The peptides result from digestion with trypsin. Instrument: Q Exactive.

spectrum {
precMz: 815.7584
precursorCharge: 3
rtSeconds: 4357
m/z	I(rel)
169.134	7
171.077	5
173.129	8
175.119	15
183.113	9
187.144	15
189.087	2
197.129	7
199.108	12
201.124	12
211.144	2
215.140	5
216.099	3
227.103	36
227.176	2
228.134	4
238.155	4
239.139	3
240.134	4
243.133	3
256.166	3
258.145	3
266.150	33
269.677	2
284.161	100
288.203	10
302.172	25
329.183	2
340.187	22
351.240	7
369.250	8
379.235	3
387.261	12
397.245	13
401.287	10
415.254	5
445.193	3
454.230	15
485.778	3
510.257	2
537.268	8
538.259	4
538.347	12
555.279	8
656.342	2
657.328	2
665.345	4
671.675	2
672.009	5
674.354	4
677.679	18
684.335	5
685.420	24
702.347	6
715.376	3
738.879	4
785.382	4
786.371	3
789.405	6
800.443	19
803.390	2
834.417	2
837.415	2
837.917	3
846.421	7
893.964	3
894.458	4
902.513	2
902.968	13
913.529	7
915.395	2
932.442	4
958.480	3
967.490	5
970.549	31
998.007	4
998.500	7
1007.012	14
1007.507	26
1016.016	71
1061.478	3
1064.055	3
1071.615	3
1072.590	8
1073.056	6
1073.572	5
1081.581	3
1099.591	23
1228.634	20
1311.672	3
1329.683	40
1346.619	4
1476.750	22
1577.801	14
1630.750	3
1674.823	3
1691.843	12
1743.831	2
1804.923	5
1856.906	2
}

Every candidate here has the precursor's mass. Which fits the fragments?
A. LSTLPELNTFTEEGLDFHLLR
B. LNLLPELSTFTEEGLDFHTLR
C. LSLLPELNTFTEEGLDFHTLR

A (LSTLPELNTFTEEGLDFHLLR). Matched b and y ion counts: 27 for A, 4 for B and 4 for C.

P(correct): 99%
Fragment assignments:
int(ST-H2O): 171.077
a2: 173.129
y1: 175.119
b2-H2O: 183.113
int(TL-CO): 187.144
int(ST): 189.087
int(TL-H2O): 197.129
int(PE-CO): 199.108
b2: 201.124
int(LP): 211.144
int(TL): 215.140
int(NT): 216.099
int(PE): 227.103
int(LL): 227.176
int(LN): 228.134
int(EL): 243.133
y4++: 269.677
b3-H2O: 284.161
y2: 288.203
b3: 302.172
int(LNT): 329.183
int(LPE): 340.187
a4: 387.261
b4-H2O: 397.245
y3: 401.287
b4: 415.254
int(PELN): 454.230
y8++: 485.778
y4: 538.347
int(PELNT): 555.279
y11-H2O++: 656.342
y11++: 665.345
y5: 685.420
int(PELNTF): 702.347
y18+++: 715.376
y12++: 738.879
y13++: 789.405
y6: 800.443
y14-H2O++: 837.415
y14-NH3++: 837.917
y14++: 846.421
y15-H2O++: 893.964
y15-NH3++: 894.458
y15++: 902.968
y7: 913.529
y16-H2O++: 958.480
y16++: 967.490
y8: 970.549
y17-H2O++: 1007.012
y17-NH3++: 1007.507
y17++: 1016.016
y9-H2O: 1081.581
y9: 1099.591
y10: 1228.634
y11-H2O: 1311.672
y11: 1329.683
y12: 1476.750
y13: 1577.801
y14-NH3: 1674.823
y14: 1691.843
b16-NH3: 1743.831
y15: 1804.923